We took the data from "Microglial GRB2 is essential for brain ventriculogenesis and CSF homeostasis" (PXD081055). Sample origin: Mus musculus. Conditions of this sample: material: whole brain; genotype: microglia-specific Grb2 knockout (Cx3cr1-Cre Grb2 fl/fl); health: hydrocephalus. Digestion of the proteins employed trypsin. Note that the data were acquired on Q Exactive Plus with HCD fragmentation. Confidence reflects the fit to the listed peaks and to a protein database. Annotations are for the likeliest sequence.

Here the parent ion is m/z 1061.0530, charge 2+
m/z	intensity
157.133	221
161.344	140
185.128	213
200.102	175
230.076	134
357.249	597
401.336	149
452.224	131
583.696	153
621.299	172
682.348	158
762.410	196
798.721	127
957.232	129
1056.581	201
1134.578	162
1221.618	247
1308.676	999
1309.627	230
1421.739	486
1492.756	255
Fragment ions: 357.249 -> y3 +PLK, 762.410 -> y6 +NYQ, 1134.578 -> y9 +WSV, 1221.618 -> y10 +S, 1421.739 -> y12 +IS, 1492.756 -> y13 +A, 185.128 -> b2 +AI, 682.348 -> b8-H2O, 157.133 -> a2, 200.102 -> int. AQ
Leading candidate: AIAQSGTAISSWSVNYQPLK (prob. 90%)
Precursor mass error: +0.6 ppm
Matched intensity: 51%
Protein: Neuroligin-2 (Nlgn2, Q69ZK9)
Protein positions: 287-306
Organism: Mus musculus
Measured neutral mass: 2120.091 Da